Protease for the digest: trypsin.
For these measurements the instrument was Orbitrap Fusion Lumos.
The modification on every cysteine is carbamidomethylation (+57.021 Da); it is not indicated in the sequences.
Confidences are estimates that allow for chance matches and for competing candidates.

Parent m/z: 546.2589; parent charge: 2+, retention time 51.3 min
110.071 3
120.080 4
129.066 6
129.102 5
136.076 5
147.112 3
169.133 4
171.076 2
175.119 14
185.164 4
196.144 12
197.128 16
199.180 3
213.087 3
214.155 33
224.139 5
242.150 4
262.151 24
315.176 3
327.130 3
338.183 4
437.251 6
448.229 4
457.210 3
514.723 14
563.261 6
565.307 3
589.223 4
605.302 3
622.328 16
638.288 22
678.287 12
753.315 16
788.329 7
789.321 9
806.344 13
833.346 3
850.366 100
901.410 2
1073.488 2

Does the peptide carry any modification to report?
No, none.

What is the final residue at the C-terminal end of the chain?
R (arginine).

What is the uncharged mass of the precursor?
(m/z − 1.00728) × 2 = 1090.503 Da.

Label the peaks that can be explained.
175.119 y1 +R, 262.151 y2 +S, 638.288 y5 +NFD, 753.315 y6 +D, 850.366 y7 +P, 242.150 b2 +QI, 833.346 y7-NH3, 224.139 b2-H2O, 214.155 a2, 213.087 int. PD, 327.130 int. PDN, 589.223 int. PDNFD, 120.080 Imm-F

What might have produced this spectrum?
QIPDNFDSR
Reliability: 0.99

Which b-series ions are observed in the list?
b2.

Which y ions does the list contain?
y1, y2, y5, y6 and y7.